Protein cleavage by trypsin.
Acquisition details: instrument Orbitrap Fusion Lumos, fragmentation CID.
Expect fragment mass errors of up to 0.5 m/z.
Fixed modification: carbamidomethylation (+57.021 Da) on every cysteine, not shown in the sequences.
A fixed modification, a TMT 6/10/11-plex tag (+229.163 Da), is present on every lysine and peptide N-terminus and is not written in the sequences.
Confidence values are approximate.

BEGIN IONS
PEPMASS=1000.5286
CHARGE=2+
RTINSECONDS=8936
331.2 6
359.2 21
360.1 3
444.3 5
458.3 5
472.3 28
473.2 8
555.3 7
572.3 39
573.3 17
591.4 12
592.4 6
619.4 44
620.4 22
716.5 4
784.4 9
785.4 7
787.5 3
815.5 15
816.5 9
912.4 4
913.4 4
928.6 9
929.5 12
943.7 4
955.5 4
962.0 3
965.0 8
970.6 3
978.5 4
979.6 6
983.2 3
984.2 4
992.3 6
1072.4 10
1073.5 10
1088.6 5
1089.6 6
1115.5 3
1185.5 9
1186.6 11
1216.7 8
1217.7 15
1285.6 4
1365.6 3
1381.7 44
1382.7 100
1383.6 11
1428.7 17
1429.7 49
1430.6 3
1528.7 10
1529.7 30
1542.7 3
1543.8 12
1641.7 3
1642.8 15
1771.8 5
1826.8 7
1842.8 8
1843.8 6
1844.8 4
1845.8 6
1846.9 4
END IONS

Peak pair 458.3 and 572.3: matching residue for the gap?
Difference 114.0, in line with asparagine (N) (residue mass 114.0).

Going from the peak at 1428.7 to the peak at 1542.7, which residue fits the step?
It works out to 114.0, which fits asparagine (N) (residue mass 114.0).

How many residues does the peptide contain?
A total of 15 residues.

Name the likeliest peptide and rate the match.
ELFPVLCQPDNPSVR - 0.99

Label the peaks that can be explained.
[(331.2, "a_1"), (359.2, "b_1"), (360.1, "b_1+i"), (444.3, "a_2"), (458.3, "y_4"), (472.3, "b_2"), (473.2, "b_2+i"), (555.3, "y_5-NH3"), (572.3, "y_5"), (573.3, "y_5+i"), (591.4, "a_3"), (619.4, "b_3"), (620.4, "b_3+i"), (716.5, "b_4"), (784.4, "y_7"), (787.5, "a_5"), (815.5, "b_5"), (816.5, "b_5+i"), (912.4, "y_8"), (928.6, "b_6"), (1072.4, "y_9"), (1088.6, "b_7"), (1185.5, "y_10"), (1216.7, "b_8"), (1381.7, "y_12"), (1428.7, "b_10"), (1528.7, "y_13"), (1542.7, "b_11"), (1641.7, "y_14")]

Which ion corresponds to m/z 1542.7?
m/z: 1542.7 | Ion: b_11 | Description: the first 11 residues (ELFPVLCQPDN), charge 1+

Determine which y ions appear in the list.
y4, y5, y7, y8, y9, y10, y12, y13 and y14.